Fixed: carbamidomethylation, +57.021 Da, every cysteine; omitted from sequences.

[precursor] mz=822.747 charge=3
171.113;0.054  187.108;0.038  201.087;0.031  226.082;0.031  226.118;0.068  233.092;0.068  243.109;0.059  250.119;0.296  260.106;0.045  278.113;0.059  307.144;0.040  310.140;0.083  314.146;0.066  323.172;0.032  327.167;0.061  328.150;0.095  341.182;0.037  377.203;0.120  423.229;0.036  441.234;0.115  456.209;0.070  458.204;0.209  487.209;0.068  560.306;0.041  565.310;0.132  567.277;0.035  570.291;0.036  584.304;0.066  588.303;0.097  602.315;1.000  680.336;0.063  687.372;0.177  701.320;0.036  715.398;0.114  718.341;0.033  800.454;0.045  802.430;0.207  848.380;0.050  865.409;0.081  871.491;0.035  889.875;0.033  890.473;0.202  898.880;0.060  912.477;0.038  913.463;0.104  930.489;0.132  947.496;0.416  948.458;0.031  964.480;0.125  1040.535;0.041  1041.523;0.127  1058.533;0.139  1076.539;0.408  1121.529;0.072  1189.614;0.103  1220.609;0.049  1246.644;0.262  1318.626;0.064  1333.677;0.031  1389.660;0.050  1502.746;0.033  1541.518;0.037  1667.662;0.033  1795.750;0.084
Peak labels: 377.203: y3 +TEK | 602.315: y5 +PQ | 715.398: y6 +L | 802.430: y7 +S | 930.489: y8 +Q | 1318.626: y11 +EMQ | 1389.660: y12 +A | 1502.746: y13 +I | 278.113: b2 +NY | 718.341: b6 | 865.409: b7 +F | 964.480: b8 +V | 584.304: y5-H2O | 912.477: y8-H2O | 913.463: y8-NH3 | 1040.535: y9-H2O | 1041.523: y9-NH3 | 260.106: b2-H2O | 458.204: b4-H2O | 701.320: b6-NH3 | 848.380: b7-NH3 | 250.119: a2 | 201.087: int(AE) | 226.118: int(PQ) | 310.140: int(PTE-H2O) | 327.167: int(PQT) | 328.150: int(PTE) | 441.234: int(PTEL) | 456.209: int(PQTE) | 588.303: int(PTELF) | 687.372: int(PTELFV)
Assignment: NYPTELFVIAEMQQSLPQTEK
P(correct): 0.99
Modified residues: none | Elemental formula: C110H172N26O36S | Monoisotopic mass: 2465.2148 Da | Bond coverage: 11 of 20 | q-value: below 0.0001 | Observed mass: 2465.219 Da

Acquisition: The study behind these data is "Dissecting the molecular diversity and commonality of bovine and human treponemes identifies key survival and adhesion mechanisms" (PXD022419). Sample conditions: organism: Treponema phagedenis; material: cell pellet. The proteins underwent trypsin digestion. Mass spectrometer used: Q Exactive.